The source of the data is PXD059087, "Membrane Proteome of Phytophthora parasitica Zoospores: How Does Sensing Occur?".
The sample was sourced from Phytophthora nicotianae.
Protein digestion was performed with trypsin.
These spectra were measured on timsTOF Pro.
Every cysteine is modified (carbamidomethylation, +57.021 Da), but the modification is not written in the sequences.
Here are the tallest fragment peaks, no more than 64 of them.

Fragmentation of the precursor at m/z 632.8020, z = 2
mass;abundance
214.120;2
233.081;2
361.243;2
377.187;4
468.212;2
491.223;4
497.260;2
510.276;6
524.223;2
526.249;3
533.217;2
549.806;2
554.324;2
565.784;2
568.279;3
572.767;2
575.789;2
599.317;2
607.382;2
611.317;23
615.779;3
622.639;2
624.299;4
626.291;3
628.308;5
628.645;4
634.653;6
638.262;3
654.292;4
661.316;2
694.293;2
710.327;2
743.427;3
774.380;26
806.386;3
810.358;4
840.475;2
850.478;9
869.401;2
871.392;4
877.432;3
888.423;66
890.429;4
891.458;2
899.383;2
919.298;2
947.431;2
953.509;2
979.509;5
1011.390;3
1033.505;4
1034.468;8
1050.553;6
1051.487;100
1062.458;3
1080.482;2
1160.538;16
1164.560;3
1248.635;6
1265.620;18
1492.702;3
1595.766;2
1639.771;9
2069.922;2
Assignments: 510.276 y(4); 611.317 y(5); 774.380 y(6); 888.423 y(7); 1051.487 y(8); 526.249 y(8)²⁺; 575.789 y(9)²⁺; 214.120 b(2); 377.187 b(3); 491.223 b(4); 654.292 b(5); 871.392 y(7)-NH3; 1034.468 y(8)-NH3; 624.299 prec-NH3²⁺
Rank 1: NVYNYTTSFR (99%)
PTMs: none | Elemental formula: C57H81N15O18 | Calculated mass: 1263.5884 Da | Intensity explained: 59% | Cleavages seen: 6 of 9 | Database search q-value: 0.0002 | Measured neutral mass: 1263.589 Da